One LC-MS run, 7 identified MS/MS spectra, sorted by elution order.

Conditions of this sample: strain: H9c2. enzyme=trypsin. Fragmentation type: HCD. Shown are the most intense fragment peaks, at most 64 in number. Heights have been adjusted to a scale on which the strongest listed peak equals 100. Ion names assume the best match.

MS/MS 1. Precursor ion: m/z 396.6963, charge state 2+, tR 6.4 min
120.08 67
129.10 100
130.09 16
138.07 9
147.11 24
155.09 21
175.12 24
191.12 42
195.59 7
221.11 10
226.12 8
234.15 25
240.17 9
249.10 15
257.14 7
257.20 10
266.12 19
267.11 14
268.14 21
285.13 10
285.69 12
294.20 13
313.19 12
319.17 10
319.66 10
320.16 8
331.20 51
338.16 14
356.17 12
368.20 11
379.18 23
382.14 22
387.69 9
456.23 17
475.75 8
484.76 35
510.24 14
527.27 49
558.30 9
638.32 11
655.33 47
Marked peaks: 175.12 (y1+); 249.10 (b2-NH3+); 266.12 (b2+); 387.69 (parent-H2O++); 456.23 (y4+); 527.27 (y5+); 655.33 (y6+)
Proposed peptides:
1) HQAHGSR [firm, 99%]
Formula: C31H49N15O10
Precursor mass error: -0.8 ppm
Residues whose order the peaks leave open: H4-S6

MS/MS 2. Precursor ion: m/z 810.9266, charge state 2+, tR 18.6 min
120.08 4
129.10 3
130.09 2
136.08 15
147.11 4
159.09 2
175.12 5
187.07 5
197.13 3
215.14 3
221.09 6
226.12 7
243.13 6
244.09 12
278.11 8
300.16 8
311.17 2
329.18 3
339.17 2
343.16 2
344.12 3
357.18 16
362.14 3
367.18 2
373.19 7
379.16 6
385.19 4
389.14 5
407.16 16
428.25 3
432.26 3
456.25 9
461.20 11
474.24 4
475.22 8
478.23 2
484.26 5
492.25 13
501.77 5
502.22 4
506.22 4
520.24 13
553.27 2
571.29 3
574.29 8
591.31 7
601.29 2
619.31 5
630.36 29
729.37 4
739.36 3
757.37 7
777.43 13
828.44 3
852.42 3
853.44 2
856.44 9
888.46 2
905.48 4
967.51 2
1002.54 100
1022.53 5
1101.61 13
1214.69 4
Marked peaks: 120.08 (F immonium); 129.10 (y1-H2O+); 130.09 (y1-NH3+); 136.08 (Y immonium); 147.11 (y1+); 159.09 (W immonium); 187.07 (GE internal); 197.13 (VP internal); 215.14 (EL-CO internal); 221.09 (b2+); 226.12 (PQ internal); 243.13 (EL internal); 244.09 (GGE internal); 278.11 (b3+); 300.16 (GEL internal); 357.18 (GGEL internal); 367.18 (PTW-H2O internal); 373.19 (PQF internal); 379.16 (a4+); 385.19 (PTW internal); 389.14 (b4-H2O+); 407.16 (b4+); 432.26 (y3+); 474.24 (QFPT internal); 484.26 (PTWV internal); 492.25 (a5+); 501.77 (y8++); 520.24 (b5+); 571.29 (PQFPT internal); 591.31 (a6+); 601.29 (b6-H2O+); 619.31 (b6+); 630.36 (y5+); 757.37 (PQFPTW internal); 777.43 (y6+); 888.46 (y7-NH3+); 1002.54 (y8+); 1101.61 (y9+); 1214.69 (y10+)
Proposed peptides:
1) YGGELVPQFPTWVK [firm, 99%]
Formula: C79H113N17O20
Precursor mass error: +2.4 ppm
Residues whose order the peaks leave open: Y1-G2, P7-Q8, P10-T11, W12-V13

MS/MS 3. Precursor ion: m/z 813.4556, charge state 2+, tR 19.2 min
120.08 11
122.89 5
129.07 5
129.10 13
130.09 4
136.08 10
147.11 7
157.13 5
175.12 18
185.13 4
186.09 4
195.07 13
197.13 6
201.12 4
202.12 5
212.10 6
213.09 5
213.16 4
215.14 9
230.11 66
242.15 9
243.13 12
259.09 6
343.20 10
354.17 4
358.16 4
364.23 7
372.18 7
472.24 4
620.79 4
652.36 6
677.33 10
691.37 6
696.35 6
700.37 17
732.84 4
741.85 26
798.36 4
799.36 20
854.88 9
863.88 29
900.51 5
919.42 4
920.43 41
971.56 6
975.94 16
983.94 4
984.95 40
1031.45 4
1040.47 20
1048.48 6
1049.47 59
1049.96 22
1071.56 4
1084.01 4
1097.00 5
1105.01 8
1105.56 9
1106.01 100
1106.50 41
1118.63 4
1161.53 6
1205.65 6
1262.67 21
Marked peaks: 120.08 (F immonium); 175.12 (y1+); 364.23 (b3+); 691.37 (y13-H2O++); 700.37 (y13++); 900.51 (y8+); 971.56 (y9+); 1118.63 (y10+); 1205.65 (y11+); 1262.67 (y12+)
Proposed peptides:
1) LLHGSFAALLEDALR [good, 90%]
Formula: C74H120N20O21
Precursor mass error: +1.8 ppm
Residues whose order the peaks leave open: A8-L14

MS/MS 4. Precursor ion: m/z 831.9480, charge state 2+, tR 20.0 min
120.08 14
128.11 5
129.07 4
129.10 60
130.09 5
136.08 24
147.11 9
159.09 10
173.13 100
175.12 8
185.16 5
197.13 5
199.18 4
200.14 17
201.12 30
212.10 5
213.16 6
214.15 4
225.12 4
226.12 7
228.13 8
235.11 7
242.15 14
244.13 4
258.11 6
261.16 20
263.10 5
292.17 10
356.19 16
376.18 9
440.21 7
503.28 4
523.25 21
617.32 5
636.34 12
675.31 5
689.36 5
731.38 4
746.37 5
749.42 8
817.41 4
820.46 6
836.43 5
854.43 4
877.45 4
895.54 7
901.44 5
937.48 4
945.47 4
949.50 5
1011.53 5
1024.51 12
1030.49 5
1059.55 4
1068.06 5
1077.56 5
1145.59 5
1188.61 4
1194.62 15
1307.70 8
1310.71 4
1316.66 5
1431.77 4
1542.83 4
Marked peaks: 120.08 (F immonium); 129.10 (y1-H2O+); 130.09 (y1-NH3+); 147.11 (y1+); 159.09 (W immonium); 200.14 (a2+); 228.13 (b2+); 356.19 (b3+); 503.28 (y4+); 689.36 (y5+); 836.43 (y6+); 937.48 (y7+); 1024.51 (y8+); 1194.62 (y10+); 1307.70 (y11+)
Proposed peptides:
1) NLQLGISTFWNLEK [firm, 99%]
Formula: C77H119N19O22
Precursor mass error: +2.2 ppm
Residues whose order the peaks leave open: N1-L2, G5-I6, N11-E13
Probably mixed in: SIVDYKPNLDLLEQQHQLIQEALIFDNK (4+, m/z 831.94): 201.12 (b2+); 261.16 (y2+); 376.18 (y3+); 523.25 (y4+); 636.34 (y5+); 749.42 (y6+); 820.46 (y7+); 949.50 (y8+); 1077.56 (y9+); 1145.59 (b10+)

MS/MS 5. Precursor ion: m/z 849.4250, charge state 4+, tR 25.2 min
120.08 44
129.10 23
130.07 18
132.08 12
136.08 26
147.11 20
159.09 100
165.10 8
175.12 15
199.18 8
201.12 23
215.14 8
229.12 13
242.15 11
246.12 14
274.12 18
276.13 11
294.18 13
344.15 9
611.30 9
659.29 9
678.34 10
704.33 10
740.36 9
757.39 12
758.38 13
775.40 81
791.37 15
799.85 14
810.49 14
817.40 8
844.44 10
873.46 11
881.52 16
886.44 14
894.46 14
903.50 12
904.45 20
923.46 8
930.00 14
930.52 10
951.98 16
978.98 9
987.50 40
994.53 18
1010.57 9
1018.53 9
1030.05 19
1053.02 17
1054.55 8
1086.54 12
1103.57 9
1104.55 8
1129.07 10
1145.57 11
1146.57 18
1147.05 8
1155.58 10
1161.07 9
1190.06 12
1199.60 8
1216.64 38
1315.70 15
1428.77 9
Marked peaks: 120.08 (F immonium); 129.10 (y1-H2O+); 147.11 (y1+); 159.09 (W immonium); 201.12 (SL internal); 246.12 (SW-CO internal); 274.12 (SW internal); 276.13 (b2+); 294.18 (y2+); 678.34 (y6+); 704.33 (b6+); 757.39 (y7-H2O+); 758.38 (y7-NH3+); 775.40 (y7+); 791.37 (b7+); 886.44 (b8-H2O+); 894.46 (y16++); 903.50 (y8+); 904.45 (b8+); 951.98 (y17++); 978.98 (y18-NH3++); 987.50 (y18++); 1053.02 (y19++); 1086.54 (b10-H2O+); 1104.55 (b10+); 1145.57 (y10+); 1199.60 (y11-NH3+); 1216.64 (y11+); 1315.70 (y12+); 1428.77 (y13+)
Proposed peptides:
1) FQDALESLLSWMADTEELVANQKPPSAEFK [good, 90%]
Formula: C152H232N36O50S
Precursor mass error: +8.0 ppm
Residues whose order the peaks leave open: F1-Q2, D3-E6, L9-S10, T15-E17, N21-Q22, P25-E28

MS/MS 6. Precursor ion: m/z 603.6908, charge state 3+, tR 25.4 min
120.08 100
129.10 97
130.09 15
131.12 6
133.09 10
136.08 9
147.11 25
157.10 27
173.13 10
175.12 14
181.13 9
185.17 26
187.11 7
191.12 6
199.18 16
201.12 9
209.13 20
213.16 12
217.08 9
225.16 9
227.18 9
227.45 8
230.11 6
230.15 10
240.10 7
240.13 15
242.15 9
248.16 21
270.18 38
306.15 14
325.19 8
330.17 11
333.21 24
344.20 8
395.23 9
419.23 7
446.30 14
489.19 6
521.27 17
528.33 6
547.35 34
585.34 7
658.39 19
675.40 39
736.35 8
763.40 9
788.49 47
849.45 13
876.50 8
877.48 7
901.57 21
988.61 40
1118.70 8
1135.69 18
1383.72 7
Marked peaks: 120.08 (F immonium); 129.10 (a2+); 130.09 (y1-NH3+); 147.11 (y1+); 157.10 (b2+); 173.13 (SL-CO internal); 185.17 (VI-CO internal); 187.11 (VS internal); 199.18 (LL-CO internal); 201.12 (SL internal); 213.16 (VI internal); 227.18 (LL internal); 242.15 (LQ internal); 270.18 (b3+); 306.15 (SAF internal); 333.21 (y3+); 446.30 (y4+); 547.35 (y5+); 675.40 (y6+); 788.49 (y7+); 901.57 (y8+); 988.61 (y9+)
Proposed peptides:
1) GVIVSAFFSLLQTLSVK [firm, 99%]
Formula: C86H141N19O23
Precursor mass error: +3.2 ppm
Residues whose order the peaks leave open: G1-V2, V4-F8, S15-V16

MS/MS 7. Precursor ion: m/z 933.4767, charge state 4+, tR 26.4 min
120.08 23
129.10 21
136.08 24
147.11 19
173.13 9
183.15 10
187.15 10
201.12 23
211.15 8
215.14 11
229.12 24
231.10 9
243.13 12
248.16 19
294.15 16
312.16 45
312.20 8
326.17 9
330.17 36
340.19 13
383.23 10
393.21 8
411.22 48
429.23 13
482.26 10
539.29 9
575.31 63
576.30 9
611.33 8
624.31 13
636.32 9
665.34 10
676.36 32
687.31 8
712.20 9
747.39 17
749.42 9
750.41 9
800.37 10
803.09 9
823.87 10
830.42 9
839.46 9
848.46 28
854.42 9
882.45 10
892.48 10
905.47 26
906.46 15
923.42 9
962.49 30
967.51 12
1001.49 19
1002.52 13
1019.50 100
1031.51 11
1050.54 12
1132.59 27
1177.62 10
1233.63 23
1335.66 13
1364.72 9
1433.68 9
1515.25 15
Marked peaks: 129.10 (y1-H2O+); 147.11 (y1+); 183.15 (PL-CO internal); 187.15 (TL-CO internal); 201.12 (a2+); 211.15 (PL internal); 215.14 (TL internal); 229.12 (b2+); 231.10 (ET internal); 243.13 (LE internal); 248.16 (y2+); 312.16 (b3-H2O+); 330.17 (b3+); 340.19 (PLE internal); 411.22 (b4-H2O+); 429.23 (b4+); 575.31 (y5+); 676.36 (y6+); 747.39 (y7+); 750.41 (b7-H2O+); 839.46 (b8+); 892.48 (b9-H2O+); 905.47 (y9+); 962.49 (y10+); 967.51 (b10+); 1001.49 (y11-H2O+); 1019.50 (y11+); 1132.59 (y12+); 1233.63 (y13+)
Proposed peptides:
1) EVTVPLEAAGPLVSDMTAILETEMTLGGGTATPTETK [good, 90%]
Formula: C160H268N38O59S2
Precursor mass error: +5.3 ppm
Residues whose order the peaks leave open: E1-V2, P5-A8, A9-G10, P11-M24, G29-T30, P33-E35